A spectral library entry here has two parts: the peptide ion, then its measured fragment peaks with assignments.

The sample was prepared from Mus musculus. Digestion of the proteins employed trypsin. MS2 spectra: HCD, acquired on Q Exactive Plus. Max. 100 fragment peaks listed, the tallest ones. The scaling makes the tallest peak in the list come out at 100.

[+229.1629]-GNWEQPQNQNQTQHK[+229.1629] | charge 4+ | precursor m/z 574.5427
101.071 ... 16.0 <imm(Q)>
102.055 ... 20.3 <imm(E)>
110.071 ... 8.7 <imm(H)>
115.086 ... 12.4
120.080 ... 3.6
159.091 ... 16.7 <imm(W)>
170.059 ... 3.3
173.149 ... 2.6
175.118 ... 5.7
176.159 ... 4.0
181.096 ... 3.9
188.159 ... 3.5
198.123 ... 6.0 <int. QP-CO>
208.107 ... 2.7
209.091 ... 5.3
212.102 ... 3.3
225.097 ... 3.1
226.081 ... 8.4
226.117 ... 19.1 <int. QP>
230.169 ... 51.7 <tag ion>
240.096 ... 4.9
243.107 ... 12.3 <int. QN>
248.180 ... 3.2
257.170 ... 7.7 <y2^2>
271.648 ... 9.7
280.162 ... 16.9
285.154 ... 5.9
285.645 ... 8.6
287.190 ... 8.8 <b1>
312.193 ... 2.5
312.685 ... 3.4 <y3-NH3^2>
331.217 ... 2.5
336.169 ... 3.4
337.149 ... 3.0
340.159 ... 7.5 <int. PQN>
350.166 ... 6.1
354.139 ... 2.7
358.680 ... 2.6
371.723 ... 2.4 <y4^2>
373.238 ... 11.1 <a2>
376.274 ... 41.2 <y1>
401.233 ... 46.1 <b2>
418.259 ... 5.6
426.746 ... 3.2 <y5-H2O^2>
427.240 ... 5.0 <y5-NH3^2>
436.777 ... 3.5
458.255 ... 5.7
468.218 ... 3.0 <int. QPQN>
478.912 ... 3.8
484.260 ... 2.8 <y6-NH3^2>
484.588 ... 6.4 <y10^3>
492.772 ... 6.6 <y6^2>
501.299 ... 5.2
512.329 ... 2.8
513.332 ... 36.1 <y2>
525.305 ... 4.0
530.623 ... 8.0
547.796 ... 3.2 <y7-H2O^2>
547.981 ... 5.0
548.289 ... 5.6 <y7-NH3^2>
553.647 ... 9.9
553.983 ... 100.0
559.317 ... 26.5 <a3>
561.794 ... 3.0
565.236 ... 2.5
569.325 ... 2.5
587.311 ... 43.7 <b3>
596.802 ... 2.4
605.316 ... 3.1
605.811 ... 4.6
613.823 ... 13.1 <y8^2>
622.348 ... 2.8
624.363 ... 8.1 <y3-NH3>
641.389 ... 9.0 <y3>
659.354 ... 4.2
660.825 ... 4.2
669.340 ... 8.0 <y9-NH3^2>
677.849 ... 3.6 <y9^2>
683.335 ... 3.4
688.357 ... 12.8 <a4>
708.858 ... 4.9
709.361 ... 5.9
716.352 ... 40.2 <b4>
726.377 ... 19.0 <y10^2>
733.380 ... 5.9
742.438 ... 14.3 <y4>
751.409 ... 4.3
751.907 ... 13.9
781.895 ... 2.5 <y11-NH3^2>
782.948 ... 3.3
783.442 ... 4.1
783.930 ... 3.6
788.394 ... 3.0
816.417 ... 6.2 <a5>
844.410 ... 13.4 <b5>
853.467 ... 2.5 <y5-NH3>
870.490 ... 3.5 <y5>
984.535 ... 4.9 <y6>
992.557 ... 2.5
1226.632 ... 3.5 <y8>
Match probability: 99%

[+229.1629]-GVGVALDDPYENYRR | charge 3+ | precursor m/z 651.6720
101.071 ... 1.2
102.055 ... 3.2 <imm(E)>
110.071 ... 6.8
112.087 ... 6.2 <imm(R-NH3)>
113.071 ... 1.3
115.087 ... 1.8
116.071 ... 1.7
120.081 ... 6.5
136.075 ... 13.6 <imm(Y)>
157.097 ... 1.2 <int. VG>
157.108 ... 2.0 <y1-H2O>
157.133 ... 2.6 <int. AL-CO>
158.092 ... 3.0 <y1-NH3>
173.149 ... 1.7
175.119 ... 33.1 <y1>
176.159 ... 1.5
183.112 ... 1.6
185.092 ... 2.2 <int. DP-CO>
185.128 ... 2.4 <int. AL>
186.153 ... 1.4
188.159 ... 2.5
201.123 ... 1.4 <int. LD-CO>
213.086 ... 2.6 <int. DP>
228.134 ... 2.7 <int. GVA>
229.118 ... 2.4 <int. LD>
230.170 ... 26.9 <tag ion>
233.128 ... 18.9 <int. PY-CO>
235.119 ... 1.4
244.092 ... 1.2 <int. EN>
245.181 ... 2.3
248.180 ... 3.1
259.196 ... 1.8 <a1>
261.123 ... 7.6 <int. PY>
265.117 ... 1.2 <int. YE-CO>
287.191 ... 10.0 <b1>
293.112 ... 1.4 <int. YE>
296.152 ... 1.5 <y4-NH3^2>
300.154 ... 1.4 <int. ALD>
303.145 ... 1.5
304.666 ... 10.0 <y4^2>
344.144 ... 2.2 <int. LDD>
358.231 ... 1.2
358.264 ... 8.6 <a2>
369.189 ... 1.5 <y5^2>
376.275 ... 15.6
386.259 ... 8.6 <b2>
390.165 ... 2.6 <int. PYE>
407.155 ... 1.6 <int. YEN>
436.664 ... 1.4
443.281 ... 19.6 <b3>
445.258 ... 1.2
447.312 ... 1.3
450.719 ... 4.2 <y6^2>
460.224 ... 3.3
473.328 ... 3.7
475.343 ... 3.0
478.233 ... 1.2
482.221 ... 1.1
489.359 ... 1.5
490.239 ... 2.2 <y7-H2O^2>
490.732 ... 10.3 <y7-NH3^2>
499.245 ... 100.0 <y7^2>
504.208 ... 1.5 <int. PYEN>
505.316 ... 1.5
514.354 ... 9.6 <a4>
529.319 ... 1.2
542.349 ... 23.8 <b4>
544.291 ... 1.4
546.284 ... 1.3
548.296 ... 1.2
556.758 ... 5.7 <y8^2>
563.257 ... 2.1 <int. ENYR>
581.266 ... 1.8
585.391 ... 2.5 <a5>
591.299 ... 5.5 <y4-NH3>
608.325 ... 2.3 <y4>
613.386 ... 22.8 <b5>
615.332 ... 1.2
628.389 ... 1.3
677.334 ... 2.0
695.346 ... 1.2
703.317 ... 1.2
720.340 ... 8.4 <y5-NH3>
726.469 ... 4.0 <b6>
728.411 ... 1.7
737.367 ... 2.3 <y5>
744.331 ... 1.7
775.402 ... 1.6
823.370 ... 5.5 <int. PYENYR>
840.397 ... 3.6
841.389 ... 8.5
841.502 ... 10.4 <b7>
883.403 ... 9.2 <y6-NH3>
884.540 ... 1.5
898.944 ... 1.9
900.431 ... 2.3 <y6>
937.447 ... 2.7
956.523 ... 24.1 <b8>
980.454 ... 5.6 <y7-NH3>
997.480 ... 4.2 <y7>
Match probability: 99%

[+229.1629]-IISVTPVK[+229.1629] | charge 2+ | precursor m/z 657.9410
109.076 ... 20.2
110.072 ... 5.7
120.081 ... 3.3
159.092 ... 2.4
169.134 ... 1.2
173.150 ... 5.1
175.119 ... 3.1
175.156 ... 2.7
176.159 ... 4.7
186.153 ... 2.6
188.159 ... 6.0
193.013 ... 1.2
201.124 ... 1.0 <int. IS>
229.167 ... 2.4
229.187 ... 1.3
230.170 ... 100.0 <tag ion>
235.899 ... 1.1
248.180 ... 4.2
282.181 ... 1.3
283.072 ... 1.1
288.155 ... 1.2 <int. SVT>
313.244 ... 1.1
315.259 ... 38.0 <a1>
342.271 ... 2.9
343.254 ... 60.6 <b1>
376.275 ... 37.2 <y1>
414.080 ... 2.4
416.272 ... 3.0
428.342 ... 4.8 <a2>
456.338 ... 22.7 <b2>
475.345 ... 3.0 <y2>
500.320 ... 1.3
515.376 ... 2.6 <a3>
525.360 ... 5.1 <b3-H2O>
543.370 ... 27.2 <b3>
572.397 ... 55.6 <y3>
581.159 ... 2.8
614.444 ... 5.6 <a4>
624.428 ... 8.2 <b4-H2O>
626.390 ... 2.2
629.418 ... 5.1
635.929 ... 3.3
641.644 ... 1.1
642.438 ... 14.5 <b4>
648.937 ... 2.6 <p-H2O^2>
673.444 ... 24.3 <y4>
699.451 ... 4.5
715.492 ... 2.7 <a5>
725.474 ... 2.8 <b5-H2O>
743.486 ... 19.8 <b5>
772.511 ... 5.9 <y5>
859.544 ... 14.4 <y6>
939.603 ... 2.7 <b7>
972.627 ... 14.7 <y7>
1085.708 ... 4.1
1156.745 ... 5.0
1157.750 ... 9.9
Match probability: 99%